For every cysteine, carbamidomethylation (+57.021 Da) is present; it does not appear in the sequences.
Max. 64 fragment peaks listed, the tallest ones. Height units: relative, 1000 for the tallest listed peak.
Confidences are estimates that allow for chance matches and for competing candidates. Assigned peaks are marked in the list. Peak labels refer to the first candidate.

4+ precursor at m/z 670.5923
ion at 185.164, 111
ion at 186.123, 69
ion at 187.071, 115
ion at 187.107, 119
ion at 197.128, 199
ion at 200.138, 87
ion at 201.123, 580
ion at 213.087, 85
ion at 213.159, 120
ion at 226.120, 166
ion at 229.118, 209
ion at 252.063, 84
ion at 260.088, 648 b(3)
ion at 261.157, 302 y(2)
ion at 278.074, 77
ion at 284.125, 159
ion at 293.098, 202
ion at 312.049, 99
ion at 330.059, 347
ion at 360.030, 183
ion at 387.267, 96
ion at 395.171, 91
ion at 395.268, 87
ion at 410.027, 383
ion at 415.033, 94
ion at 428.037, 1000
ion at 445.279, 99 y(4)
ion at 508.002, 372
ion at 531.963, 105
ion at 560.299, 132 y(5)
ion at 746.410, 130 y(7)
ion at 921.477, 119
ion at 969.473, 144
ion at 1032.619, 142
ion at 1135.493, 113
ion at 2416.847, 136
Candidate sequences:
1. SGDIDPAIIFHLHDTLGMSVDAINK (0.60)

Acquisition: Digestion of the proteins employed trypsin.